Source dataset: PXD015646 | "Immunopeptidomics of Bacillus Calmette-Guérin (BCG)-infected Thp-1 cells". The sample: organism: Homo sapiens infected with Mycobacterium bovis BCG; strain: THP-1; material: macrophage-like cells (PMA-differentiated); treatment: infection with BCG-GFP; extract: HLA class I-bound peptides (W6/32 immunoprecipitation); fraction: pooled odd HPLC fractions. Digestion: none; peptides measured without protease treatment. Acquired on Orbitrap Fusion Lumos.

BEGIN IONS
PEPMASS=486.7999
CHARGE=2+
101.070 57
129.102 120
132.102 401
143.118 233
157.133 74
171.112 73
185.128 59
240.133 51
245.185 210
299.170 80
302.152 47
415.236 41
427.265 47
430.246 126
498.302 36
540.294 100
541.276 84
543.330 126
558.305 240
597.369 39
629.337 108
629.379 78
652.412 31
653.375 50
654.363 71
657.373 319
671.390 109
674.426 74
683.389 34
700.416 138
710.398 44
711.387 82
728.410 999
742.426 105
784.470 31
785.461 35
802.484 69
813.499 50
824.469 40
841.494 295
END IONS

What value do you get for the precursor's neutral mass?
The m/z less the proton mass (1.00728), all multiplied by 2, is 971.585 Da.

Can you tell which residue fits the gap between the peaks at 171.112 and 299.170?
The spacing of 128.058 matches glutamine (Q), whose residue mass is 128.059.

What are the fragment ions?
y1 132.102
y2 245.185
y6 674.426
y7 802.484
b2 171.112
b3 299.170
b4 427.265
b5 558.305
b6 657.373
b7 728.410
b8 841.494
y7-NH3 785.461
b5-H2O 540.294
b5-NH3 541.276
b7-H2O 710.398
b7-NH3 711.387
b8-NH3 824.469
a2 143.118
a6 629.379
a7 700.416
a8 813.499
int(AL-CO) 157.133
int(AL) 185.128
int(MVA) 302.152
int(MVAL) 415.236
int(KMVA) 430.246
Q immonium 101.070

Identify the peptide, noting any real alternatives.
#1 GLQKMVALL (firm, 99%)